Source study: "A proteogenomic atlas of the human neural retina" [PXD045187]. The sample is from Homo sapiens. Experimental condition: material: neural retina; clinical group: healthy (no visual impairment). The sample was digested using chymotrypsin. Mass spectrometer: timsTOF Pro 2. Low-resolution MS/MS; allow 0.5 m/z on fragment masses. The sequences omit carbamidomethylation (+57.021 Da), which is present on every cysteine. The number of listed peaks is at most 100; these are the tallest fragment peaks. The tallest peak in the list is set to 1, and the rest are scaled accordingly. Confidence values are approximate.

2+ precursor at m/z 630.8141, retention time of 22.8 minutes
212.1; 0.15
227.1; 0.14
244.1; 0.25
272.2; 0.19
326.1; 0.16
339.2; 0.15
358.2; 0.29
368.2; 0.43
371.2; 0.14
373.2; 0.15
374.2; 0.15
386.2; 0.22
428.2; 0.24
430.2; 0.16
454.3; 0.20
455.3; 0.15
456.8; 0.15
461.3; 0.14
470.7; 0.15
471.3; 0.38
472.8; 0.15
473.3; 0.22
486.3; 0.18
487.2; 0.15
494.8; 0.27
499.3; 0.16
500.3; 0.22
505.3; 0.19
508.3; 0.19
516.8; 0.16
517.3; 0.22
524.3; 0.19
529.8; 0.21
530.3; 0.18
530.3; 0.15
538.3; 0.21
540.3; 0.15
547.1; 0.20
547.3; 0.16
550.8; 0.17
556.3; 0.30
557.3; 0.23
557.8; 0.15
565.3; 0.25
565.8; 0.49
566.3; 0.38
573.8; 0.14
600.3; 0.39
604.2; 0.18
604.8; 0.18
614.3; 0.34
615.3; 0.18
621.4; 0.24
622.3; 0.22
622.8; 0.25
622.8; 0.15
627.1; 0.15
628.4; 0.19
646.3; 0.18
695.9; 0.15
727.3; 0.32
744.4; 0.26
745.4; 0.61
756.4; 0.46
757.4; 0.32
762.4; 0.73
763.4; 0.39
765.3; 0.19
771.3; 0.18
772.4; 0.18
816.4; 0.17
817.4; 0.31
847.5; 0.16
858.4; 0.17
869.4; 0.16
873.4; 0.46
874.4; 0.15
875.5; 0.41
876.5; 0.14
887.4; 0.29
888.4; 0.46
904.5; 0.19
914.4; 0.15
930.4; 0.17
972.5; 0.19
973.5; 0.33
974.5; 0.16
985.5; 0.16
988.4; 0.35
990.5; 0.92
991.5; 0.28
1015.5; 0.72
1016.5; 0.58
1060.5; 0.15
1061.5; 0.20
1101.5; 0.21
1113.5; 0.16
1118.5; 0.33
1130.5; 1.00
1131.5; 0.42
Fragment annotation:
- 990.5: y8
- 762.4: y6
- 1015.5: b10
- 1016.5: b10 iso1
- 756.4: b8
- 368.2: b5-18
- 875.5: y7
- 763.4: y6 iso1
- 1118.5: y10
- 887.4: b9
- 358.2: a5
- 991.5: y8 iso1
- 744.4: y6-18
- 386.2: b5
- 1101.5: y10-17 or a11
- 1061.5: y9
- 972.5: y8-18
- 505.3: y4
- 858.4: y7-17
- 499.3: b6
- 869.4: b9-18
- 374.2: y3
- 876.5: y7 iso1
Interpretation: AAGADIKEMQNL (99%)
Elemental formula: C52H89N15O19S; Calculated mass: 1259.6180 Da; Bond coverage: 8 of 11; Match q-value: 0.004; Stretches of unproven order: K7-E8, N11-L12